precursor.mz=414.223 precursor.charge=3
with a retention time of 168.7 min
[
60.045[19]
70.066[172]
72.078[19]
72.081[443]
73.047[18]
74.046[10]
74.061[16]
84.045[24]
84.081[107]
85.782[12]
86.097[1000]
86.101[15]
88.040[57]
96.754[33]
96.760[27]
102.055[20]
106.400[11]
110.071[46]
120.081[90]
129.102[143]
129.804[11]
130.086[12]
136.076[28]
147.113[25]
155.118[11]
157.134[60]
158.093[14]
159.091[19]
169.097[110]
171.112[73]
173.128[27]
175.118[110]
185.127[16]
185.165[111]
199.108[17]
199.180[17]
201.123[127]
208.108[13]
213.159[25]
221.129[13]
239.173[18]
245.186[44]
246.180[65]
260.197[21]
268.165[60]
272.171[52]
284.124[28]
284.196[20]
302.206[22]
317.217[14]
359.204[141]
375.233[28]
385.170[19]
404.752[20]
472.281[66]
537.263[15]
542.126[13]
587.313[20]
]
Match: TPADLGVDISPR (confidence 99%)
Modifications: none
Chemical formula: C53H89N15O19
Calculated monoisotopic mass: 1239.6459 Da
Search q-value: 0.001
From protein: Electron transfer flavoprotein subunit beta (TRIADDRAFT_37485, B3RU85)
Residues: 209-220
Fragment ions: {"175.118": "y(1)", "272.171": "y(2)", "359.204": "y(3)", "472.281": "y(4)", "587.313": "y(5)", "199.108": "b(2)", "385.170": "b(4)", "158.093": "y(1)-NH3", "537.263": "b(6)-H2O", "74.061": "a(1)", "171.112": "a(2)", "169.097": "int. PA", "173.128": "int. IS-CO", "201.123": "int. IS", "284.124": "int. PAD", "60.045": "immonium S", "70.066": "immonium P", "72.081": "immonium V", "86.097": "immonium L/I", "88.040": "immonium D"}

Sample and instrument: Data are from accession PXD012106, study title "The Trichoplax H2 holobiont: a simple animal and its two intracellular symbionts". The sample was prepared from Trichoplax sp. H2. Sample conditions: material: whole animals. The sample was digested using trypsin. Note that the data were acquired on Q Exactive with HCD fragmentation.